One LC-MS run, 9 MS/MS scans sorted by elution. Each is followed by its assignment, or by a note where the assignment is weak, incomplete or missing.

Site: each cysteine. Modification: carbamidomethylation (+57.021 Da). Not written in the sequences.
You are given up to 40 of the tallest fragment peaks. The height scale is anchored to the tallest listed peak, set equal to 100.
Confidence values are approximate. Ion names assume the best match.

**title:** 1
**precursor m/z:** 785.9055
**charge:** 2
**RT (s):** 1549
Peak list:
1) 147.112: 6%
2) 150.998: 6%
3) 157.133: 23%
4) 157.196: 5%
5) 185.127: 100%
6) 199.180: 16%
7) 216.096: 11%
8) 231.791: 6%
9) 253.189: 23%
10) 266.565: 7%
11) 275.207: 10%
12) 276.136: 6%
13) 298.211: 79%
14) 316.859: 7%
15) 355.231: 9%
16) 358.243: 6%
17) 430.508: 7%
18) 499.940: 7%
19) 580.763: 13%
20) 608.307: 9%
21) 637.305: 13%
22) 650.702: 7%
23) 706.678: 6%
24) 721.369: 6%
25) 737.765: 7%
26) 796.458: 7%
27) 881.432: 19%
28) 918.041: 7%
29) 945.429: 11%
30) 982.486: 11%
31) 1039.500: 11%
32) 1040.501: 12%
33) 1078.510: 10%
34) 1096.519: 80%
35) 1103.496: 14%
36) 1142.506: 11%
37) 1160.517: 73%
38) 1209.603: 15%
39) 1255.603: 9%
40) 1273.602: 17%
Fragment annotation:
147.112 y1 +K
275.207 y2 +K
945.429 y8
1103.496 y10 +GT
1160.517 y11 +G
580.763 y11 2+
1273.602 y12 +I
637.305 y12 2+
185.127 b2 +IA
298.211 b3 +L
1142.506 y11-H2O
157.133 a2
216.096 GGT internal
355.231 ALIG internal
Likeliest peptide: IALIGGTGYTGEM[Dioxidation]KK
Match probability: 85%
Monoisotopic mass: 1569.8072 Da | Share of listed intensity explained: 56% | Cleavages seen: 7 of 14 | Neutral mass: 1569.796 Da | Residues whose order the peaks leave open: I1-A2, G6-T7, G8-M13

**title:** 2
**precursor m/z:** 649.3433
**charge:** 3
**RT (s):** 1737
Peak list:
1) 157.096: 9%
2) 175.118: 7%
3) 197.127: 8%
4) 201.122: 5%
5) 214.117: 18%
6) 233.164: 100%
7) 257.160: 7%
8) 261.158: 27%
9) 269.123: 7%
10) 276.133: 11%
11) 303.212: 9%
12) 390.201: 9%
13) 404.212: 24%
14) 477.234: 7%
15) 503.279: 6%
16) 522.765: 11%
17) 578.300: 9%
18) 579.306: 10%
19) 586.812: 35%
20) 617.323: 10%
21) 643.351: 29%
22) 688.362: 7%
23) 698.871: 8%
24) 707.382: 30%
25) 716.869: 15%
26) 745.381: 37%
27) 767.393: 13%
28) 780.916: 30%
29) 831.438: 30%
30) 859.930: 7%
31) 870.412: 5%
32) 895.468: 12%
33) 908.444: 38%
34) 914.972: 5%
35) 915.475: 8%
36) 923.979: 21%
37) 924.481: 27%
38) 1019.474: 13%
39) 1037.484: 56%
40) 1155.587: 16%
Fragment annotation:
303.212 y2 +RK
586.812 y9 2+
643.351 y10 2+ +I
707.382 y11 2+ +Q
780.916 y12 2+ +F
831.438 y13 2+ +T
895.468 y15 2+ +GA
923.979 y16 2+ +G
157.096 b2 +VG
214.117 b3 +G
1155.587 y9-NH3
578.300 y9-NH3 2+
698.871 y11-NH3 2+
914.972 y16-H2O 2+
915.475 y16-H2O 2+ isotope
924.481 y16 2+ isotope
Likeliest peptide: VGGATFQIP[Oxidation]M[Oxidation]QIRPDRK
Match probability: 35%
Next best: VGGATFQIPM[Oxidation]QIRP[Oxidation]DRK (prob. 35%)
Neutral mass: 1945.008 Da

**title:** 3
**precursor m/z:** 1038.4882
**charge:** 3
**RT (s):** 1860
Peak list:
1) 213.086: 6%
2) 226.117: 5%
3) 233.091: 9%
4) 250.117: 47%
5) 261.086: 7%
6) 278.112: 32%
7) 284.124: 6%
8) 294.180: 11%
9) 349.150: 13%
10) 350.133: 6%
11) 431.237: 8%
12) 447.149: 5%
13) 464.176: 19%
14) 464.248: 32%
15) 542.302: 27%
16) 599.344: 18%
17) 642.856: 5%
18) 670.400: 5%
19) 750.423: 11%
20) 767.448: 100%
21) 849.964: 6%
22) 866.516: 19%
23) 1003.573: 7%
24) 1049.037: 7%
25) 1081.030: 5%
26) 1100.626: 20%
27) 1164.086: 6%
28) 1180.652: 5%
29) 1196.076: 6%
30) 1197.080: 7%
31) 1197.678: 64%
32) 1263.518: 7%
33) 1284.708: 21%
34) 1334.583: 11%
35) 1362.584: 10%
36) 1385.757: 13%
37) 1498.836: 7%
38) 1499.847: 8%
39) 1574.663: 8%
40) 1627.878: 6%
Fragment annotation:
294.180 y2 +FK
1263.518 b12
1362.584 b13 +V
1574.663 b15 +PD
278.112 a2
1334.583 a13
Likeliest peptide: W[Dioxidation]SVSGDREDAAGVPDAPSHFQHTAGLVFK
Match probability: 35%
Neutral mass: 3112.443 Da

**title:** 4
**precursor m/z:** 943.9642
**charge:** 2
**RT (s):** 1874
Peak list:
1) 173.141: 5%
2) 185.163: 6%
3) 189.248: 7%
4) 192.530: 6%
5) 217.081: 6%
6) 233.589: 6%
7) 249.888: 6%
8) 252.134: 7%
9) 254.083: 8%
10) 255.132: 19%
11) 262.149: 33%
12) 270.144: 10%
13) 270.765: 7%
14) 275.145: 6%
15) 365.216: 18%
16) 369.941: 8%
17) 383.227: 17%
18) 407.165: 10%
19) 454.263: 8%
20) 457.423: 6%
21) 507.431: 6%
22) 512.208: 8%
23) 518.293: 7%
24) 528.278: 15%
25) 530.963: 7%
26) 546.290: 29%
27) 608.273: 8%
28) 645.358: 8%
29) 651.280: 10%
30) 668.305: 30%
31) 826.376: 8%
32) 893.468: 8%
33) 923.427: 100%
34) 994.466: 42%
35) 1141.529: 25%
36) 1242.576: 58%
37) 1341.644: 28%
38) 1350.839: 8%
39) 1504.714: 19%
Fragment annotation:
262.149 y2 +SR
668.305 y6
826.376 y8 +SA
923.427 y9 +P
994.466 y10 +A
1141.529 y11 +F
1242.576 y12 +T
1341.644 y13 +V
1504.714 y14 +Y
255.132 b2 +[Delta:H(2)C(2)]-ID
383.227 b3 +K
546.290 b4 +Y
645.358 b5 +V
893.468 b7 +TF
651.280 y6-NH3
365.216 b3-H2O
528.278 b4-H2O
518.293 a4
407.165 PGHD internal
Likeliest peptide: [Delta:H(2)C(2)]-IDKYVTFAPSAPGHDSR
Match probability: 85%
Monoisotopic mass: 1885.9323 Da | Share of listed intensity explained: 78% | Cleavages seen: 10 of 16 | Neutral mass: 1885.914 Da | Residues whose order the peaks leave open: I1-D2, S10-A11, P12-D15, S16-R17

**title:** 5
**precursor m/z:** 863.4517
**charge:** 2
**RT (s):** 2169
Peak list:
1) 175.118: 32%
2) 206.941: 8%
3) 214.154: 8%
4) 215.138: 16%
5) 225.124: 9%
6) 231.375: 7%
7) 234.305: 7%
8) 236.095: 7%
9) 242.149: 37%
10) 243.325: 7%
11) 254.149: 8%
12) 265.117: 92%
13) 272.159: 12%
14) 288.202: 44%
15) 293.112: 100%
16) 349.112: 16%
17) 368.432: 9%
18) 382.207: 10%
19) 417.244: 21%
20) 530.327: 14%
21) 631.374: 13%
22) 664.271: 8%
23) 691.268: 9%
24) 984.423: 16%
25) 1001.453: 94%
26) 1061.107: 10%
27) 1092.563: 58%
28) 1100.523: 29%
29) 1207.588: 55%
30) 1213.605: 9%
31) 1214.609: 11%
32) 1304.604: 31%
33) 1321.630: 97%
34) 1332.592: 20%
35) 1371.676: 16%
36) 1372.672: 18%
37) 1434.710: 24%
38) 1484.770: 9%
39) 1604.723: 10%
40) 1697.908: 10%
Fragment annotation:
175.118 y1 +R
1001.453 y7
1100.523 y8 +V
1213.605 y9 +L
1371.676 y11 +SA
1484.770 y12 +I
242.149 b2 +IQ
984.423 y7-NH3
225.124 b2-NH3
214.154 a2
254.149 ISA-H2O internal
272.159 ISA internal
1214.609 y9 isotope
1372.672 y11 isotope
Likeliest peptide: IQISALVPYH[Oxidation]FHER
Match probability: 15%
Next best: IQISALVPYHFH[Oxidation]ER (prob. 15%); IQISALVP[Oxidation]YHFHER (prob. 5%)
Neutral mass: 1724.889 Da

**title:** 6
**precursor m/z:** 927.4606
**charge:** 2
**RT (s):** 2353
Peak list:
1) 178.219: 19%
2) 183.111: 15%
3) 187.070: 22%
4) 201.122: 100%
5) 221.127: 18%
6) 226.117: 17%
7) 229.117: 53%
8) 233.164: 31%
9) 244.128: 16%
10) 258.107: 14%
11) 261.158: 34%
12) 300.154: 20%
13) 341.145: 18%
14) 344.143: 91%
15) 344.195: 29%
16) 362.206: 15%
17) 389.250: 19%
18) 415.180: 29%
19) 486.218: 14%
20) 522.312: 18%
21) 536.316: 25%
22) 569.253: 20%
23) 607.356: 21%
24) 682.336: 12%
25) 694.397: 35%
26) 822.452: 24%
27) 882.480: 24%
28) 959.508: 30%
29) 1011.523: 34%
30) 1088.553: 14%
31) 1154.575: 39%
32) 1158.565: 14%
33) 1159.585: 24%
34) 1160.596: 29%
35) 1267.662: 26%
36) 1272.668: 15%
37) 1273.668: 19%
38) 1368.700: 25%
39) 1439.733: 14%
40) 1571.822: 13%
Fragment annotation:
389.250 y3 +NKK
536.316 y4 +F
607.356 y5 +A
882.480 y7 +FQ
1011.523 y8 +E
1154.575 y9 +E[Methyl]
1267.662 y10 +L
1368.700 y11 +T
1439.733 y12 +A
229.117 b2 +DL
344.143 b3 +D
415.180 b4 +A
486.218 b5 +A
569.253 b6-H2O
682.336 b7-H2O
201.122 a2
187.070 DA internal
226.117 AAT-H2O internal
244.128 AAT internal
258.107 DAA internal
300.154 LDA internal
Likeliest peptide: DLDAATLE[Methyl]EFQAFNKK
Match probability: 85%
Monoisotopic mass: 1852.9207 Da | Share of listed intensity explained: 60% | Cleavages seen: 11 of 15 | Neutral mass: 1852.907 Da | Residues whose order the peaks leave open: D1-L2, F10-Q11, N14-K16

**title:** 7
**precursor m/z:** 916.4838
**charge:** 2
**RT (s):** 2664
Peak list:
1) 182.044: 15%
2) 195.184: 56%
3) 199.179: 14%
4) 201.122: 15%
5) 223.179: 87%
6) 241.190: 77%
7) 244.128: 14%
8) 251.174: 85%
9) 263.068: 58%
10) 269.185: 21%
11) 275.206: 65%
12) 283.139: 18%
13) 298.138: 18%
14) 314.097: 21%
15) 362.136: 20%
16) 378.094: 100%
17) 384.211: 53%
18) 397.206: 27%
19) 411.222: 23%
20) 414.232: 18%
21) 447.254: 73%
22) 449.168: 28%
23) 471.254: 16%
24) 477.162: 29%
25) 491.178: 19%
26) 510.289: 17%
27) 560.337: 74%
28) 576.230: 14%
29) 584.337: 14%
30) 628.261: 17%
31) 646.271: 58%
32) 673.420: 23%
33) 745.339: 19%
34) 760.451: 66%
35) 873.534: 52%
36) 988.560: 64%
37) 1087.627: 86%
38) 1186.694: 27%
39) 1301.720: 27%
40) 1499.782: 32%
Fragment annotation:
275.206 y2 +KK
447.254 y4 +GD
560.337 y5 +I
673.420 y6 +I
760.451 y7 +S
873.534 y8 +I
988.560 y9 +D
1087.627 y10 +V
1186.694 y11 +V
1301.720 y12 +D
269.185 b2 +[Acetyl]-LL
384.211 b3 +D
646.271 b5 +M[Oxidation]D
745.339 b6 +V
1499.782 y14-CH4SO
251.174 b2-H2O
628.261 b5-H2O
241.190 a2
201.122 IS internal
244.128 DK internal
263.068 DM[Oxidation] internal
362.136 M[Oxidation]DV internal
378.094 DM[Oxidation]D internal
414.232 IGDK internal
477.162 DM[Oxidation]DV internal
491.178 LDM[Oxidation]D internal
Likeliest peptide: [Acetyl]-LLDM[Oxidation]DVVDISIIGDKK
Match probability: 85%
Monoisotopic mass: 1830.9649 Da | Share of listed intensity explained: 76% | Cleavages seen: 12 of 15 | Neutral mass: 1830.953 Da | Residues whose order the peaks leave open: L1-L2, G13-D14

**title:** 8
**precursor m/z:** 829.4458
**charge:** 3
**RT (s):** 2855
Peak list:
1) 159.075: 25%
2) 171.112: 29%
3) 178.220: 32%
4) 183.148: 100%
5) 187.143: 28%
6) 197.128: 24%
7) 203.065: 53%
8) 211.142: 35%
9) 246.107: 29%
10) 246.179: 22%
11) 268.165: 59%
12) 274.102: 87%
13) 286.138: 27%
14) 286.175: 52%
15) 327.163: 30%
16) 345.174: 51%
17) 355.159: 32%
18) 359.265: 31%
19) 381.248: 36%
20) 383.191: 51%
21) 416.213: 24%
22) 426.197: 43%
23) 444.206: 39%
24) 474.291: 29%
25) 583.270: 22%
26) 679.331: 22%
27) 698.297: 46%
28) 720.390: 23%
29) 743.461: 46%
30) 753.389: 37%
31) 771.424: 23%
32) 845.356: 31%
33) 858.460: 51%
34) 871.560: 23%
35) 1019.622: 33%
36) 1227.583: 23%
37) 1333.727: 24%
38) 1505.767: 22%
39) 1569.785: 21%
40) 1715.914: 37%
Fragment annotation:
246.179 y2 +VK
359.265 y3 +L
474.291 y4 +D
743.461 y7 +GIV
871.560 y8 +K
1333.727 y12
1505.767 y14 +GD
753.389 y14 2+
1715.914 y16 +PI
858.460 y16 2+
203.065 b2 +SN[Deamidated]
274.102 b3 +A
444.206 b5 +VA
771.424 b8 +ITL
355.159 b4-H2O
426.197 b5-H2O
246.107 a3
416.213 a5
171.112 AV internal
183.148 LP-CO internal
211.142 LP internal
268.165 PIG internal
286.138 N[Deamidated]AV internal
286.175 AIT internal
381.248 LPIG internal
383.191 PIGD internal
583.270 PIGDEA internal
Likeliest peptide: SN[Deamidated]AVAITLPIGDEADFKGIVDLVK
Match probability: 90%
Monoisotopic mass: 2485.3316 Da | Share of listed intensity explained: 73% | Cleavages seen: 11 of 23 | Neutral mass: 2485.316 Da | Residues whose order the peaks leave open: S1-N2, V4-A5, I6-L8, P9-I10, G11-D12, E13-F16, G18-V20, V23-K24

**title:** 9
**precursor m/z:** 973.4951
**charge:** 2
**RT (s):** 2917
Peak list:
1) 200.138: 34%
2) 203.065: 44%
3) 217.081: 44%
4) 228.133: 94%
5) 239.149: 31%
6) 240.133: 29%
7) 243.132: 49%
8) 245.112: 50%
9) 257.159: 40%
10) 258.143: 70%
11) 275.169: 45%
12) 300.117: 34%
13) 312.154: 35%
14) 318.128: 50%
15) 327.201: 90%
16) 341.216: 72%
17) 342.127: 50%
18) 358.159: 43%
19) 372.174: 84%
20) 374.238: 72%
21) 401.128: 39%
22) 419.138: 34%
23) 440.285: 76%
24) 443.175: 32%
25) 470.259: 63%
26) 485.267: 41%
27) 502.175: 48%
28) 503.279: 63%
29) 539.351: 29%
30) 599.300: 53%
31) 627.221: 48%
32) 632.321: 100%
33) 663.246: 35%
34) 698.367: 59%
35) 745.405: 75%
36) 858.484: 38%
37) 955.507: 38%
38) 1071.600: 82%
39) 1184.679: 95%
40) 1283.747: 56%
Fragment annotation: none
Likeliest peptide: none found
Neutral mass: 1944.976 Da

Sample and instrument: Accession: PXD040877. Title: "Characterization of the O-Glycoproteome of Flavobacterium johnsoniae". Sample origin: Flavobacterium johnsoniae UW101. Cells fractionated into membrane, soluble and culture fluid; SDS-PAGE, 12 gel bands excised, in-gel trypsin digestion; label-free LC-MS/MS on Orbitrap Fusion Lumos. Conditions of this sample: strain: UW101; material: soluble fraction; extract: SDS-PAGE gel bands, trypsin digest. Proteolytic enzyme: trypsin. Run on Orbitrap Fusion Lumos.